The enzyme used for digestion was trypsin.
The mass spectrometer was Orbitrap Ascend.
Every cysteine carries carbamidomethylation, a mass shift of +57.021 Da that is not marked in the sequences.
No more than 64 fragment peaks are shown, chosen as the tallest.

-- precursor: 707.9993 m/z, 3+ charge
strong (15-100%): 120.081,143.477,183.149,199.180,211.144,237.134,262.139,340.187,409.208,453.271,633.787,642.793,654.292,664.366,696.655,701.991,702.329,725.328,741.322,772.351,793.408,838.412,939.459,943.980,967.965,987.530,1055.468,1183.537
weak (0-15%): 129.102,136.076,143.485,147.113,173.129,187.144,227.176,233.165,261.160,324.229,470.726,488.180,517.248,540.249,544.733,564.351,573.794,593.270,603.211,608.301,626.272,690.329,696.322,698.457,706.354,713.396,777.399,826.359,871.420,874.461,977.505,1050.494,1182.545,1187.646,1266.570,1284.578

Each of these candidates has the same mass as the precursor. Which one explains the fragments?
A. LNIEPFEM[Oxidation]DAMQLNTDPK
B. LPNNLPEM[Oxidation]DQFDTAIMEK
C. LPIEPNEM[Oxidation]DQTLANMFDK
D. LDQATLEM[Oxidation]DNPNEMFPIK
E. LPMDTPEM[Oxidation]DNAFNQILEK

Answer C: LPIEPNEM[Oxidation]DQTLANMFDK. b and y ion matches: 1 for A, 2 for B, 17 for C, 1 for D and 2 for E.

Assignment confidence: probable
Peak assignments:
ion	m/z
y6	725.328
y8	939.459
y7	838.412
b4	453.271
b7	793.408
y5	654.292
parent-NH3^3	702.329
parent-H2O^3	701.991
y3	409.208
b2	211.144
a2	183.149
b6	664.366
y2	262.139
Imm-F	120.081
internal PIE	340.187
b10	1183.537
b9	1055.468
y10	1182.545
b11-H2O	1266.570
y1	147.113
y14-H2O^2	826.359
internal PNEM[Oxidation]D	603.211
y9-NH3	1050.494
y4	540.249
y1-H2O	129.102
b11	1284.578
internal PNEM[Oxidation]	488.180
b3	324.229